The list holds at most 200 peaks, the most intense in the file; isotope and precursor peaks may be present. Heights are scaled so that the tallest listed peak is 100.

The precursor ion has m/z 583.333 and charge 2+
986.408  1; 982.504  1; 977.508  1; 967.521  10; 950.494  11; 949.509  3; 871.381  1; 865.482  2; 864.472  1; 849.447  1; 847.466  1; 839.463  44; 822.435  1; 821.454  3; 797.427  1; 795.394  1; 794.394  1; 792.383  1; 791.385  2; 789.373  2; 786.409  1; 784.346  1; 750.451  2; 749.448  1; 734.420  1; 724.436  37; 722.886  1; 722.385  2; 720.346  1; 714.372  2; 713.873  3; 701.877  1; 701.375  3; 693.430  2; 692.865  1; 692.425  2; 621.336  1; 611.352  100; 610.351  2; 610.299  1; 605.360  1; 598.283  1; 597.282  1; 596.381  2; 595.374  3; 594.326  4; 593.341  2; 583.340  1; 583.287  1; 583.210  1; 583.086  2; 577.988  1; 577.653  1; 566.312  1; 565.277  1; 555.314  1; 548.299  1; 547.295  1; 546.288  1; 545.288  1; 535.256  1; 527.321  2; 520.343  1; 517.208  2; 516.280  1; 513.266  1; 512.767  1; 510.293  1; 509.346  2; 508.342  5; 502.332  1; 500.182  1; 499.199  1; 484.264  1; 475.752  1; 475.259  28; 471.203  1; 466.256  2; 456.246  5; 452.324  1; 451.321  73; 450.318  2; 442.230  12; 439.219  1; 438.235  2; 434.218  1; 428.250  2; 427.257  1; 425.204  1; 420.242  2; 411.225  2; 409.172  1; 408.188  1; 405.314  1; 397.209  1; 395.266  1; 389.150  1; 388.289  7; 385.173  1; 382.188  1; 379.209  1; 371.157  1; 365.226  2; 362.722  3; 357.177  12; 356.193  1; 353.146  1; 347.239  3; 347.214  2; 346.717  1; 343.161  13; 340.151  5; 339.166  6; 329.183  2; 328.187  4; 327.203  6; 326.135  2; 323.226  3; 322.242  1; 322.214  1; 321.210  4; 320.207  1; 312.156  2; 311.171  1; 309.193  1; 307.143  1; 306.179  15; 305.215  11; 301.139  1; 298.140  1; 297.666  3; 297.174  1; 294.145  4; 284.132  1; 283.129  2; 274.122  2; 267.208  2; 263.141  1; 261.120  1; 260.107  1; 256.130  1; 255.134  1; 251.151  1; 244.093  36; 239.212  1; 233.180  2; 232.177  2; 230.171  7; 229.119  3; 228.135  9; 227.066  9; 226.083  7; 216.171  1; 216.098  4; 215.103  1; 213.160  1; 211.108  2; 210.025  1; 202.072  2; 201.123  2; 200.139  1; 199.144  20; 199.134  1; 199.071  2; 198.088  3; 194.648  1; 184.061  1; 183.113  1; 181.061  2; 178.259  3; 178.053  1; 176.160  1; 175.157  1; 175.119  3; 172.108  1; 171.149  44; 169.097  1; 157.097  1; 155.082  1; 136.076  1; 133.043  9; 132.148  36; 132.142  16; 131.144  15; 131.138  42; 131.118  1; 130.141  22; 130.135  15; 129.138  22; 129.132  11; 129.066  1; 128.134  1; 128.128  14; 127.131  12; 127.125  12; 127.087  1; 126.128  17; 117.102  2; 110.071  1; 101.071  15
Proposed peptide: VVQDLC(+57.02)K(+304.21)
ID confidence: 0.95
PTMs: carbamidomethylation on C6 and a TMTpro tag on K7 | Formula: C44[13C]7H89N11[15N]2O15S | Calculated monoisotopic mass: 1164.6497 Da | Bond coverage: 5 of 6 | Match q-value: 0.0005 | Order not shown by the fragments: none
What each peak is: 611.352 (y2); 451.321 (y1); 171.149 (a2); 839.463 (y4); 131.138 (reporter); 724.436 (y3); 244.093 (int. QD); 132.148 (reporter); 475.259 (y5-H2O^2); 130.141 (reporter); 129.138 (reporter); 199.144 (b2); 126.128 (reporter); 132.142 (reporter); 130.135 (reporter); 131.144 (reporter); 101.071 (imm Q); 128.128 (reporter); 343.161 (int. VQD); 442.230 (b4); 357.177 (int. QDL); 127.131 (reporter); 127.125 (reporter); 305.215 (whole tag); 129.132 (reporter); 950.494 (y5-NH3); 967.521 (y5); 133.043 (imm C(cam)); 228.135 (int. VQ); 327.203 (b3); 456.246 (int. VQDL); 216.098 (int. QD-CO); 594.326 (y2-NH3); 229.119 (int. DL); 949.509 (y5-H2O); 821.454 (y4-H2O); 201.123 (int. DL-CO); 411.225 (y4-H2O^2); 527.321 (a5); 593.341 (y2-H2O); 274.122 (int. LC(+57.02)); 517.208 (int. QDLC(+57.02)); 128.134 (reporter); 452.324 (y1+i); 484.264 (y5^2); 475.752 (y5-NH3^2); 555.314 (b5); 389.150 (int. DLC(+57.02)); 309.193 (b3-H2O); 425.204 (b4-NH3); 822.435 (y4-NH3); 200.139 (int. VQ-CO)

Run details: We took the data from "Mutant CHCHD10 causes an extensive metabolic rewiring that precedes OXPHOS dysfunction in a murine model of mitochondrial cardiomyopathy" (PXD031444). Derived from Mus musculus. Sample details: material: heart. Proteolytic enzyme: trypsin. The spectra come from Orbitrap Fusion Lumos, and fragmentation was by HCD.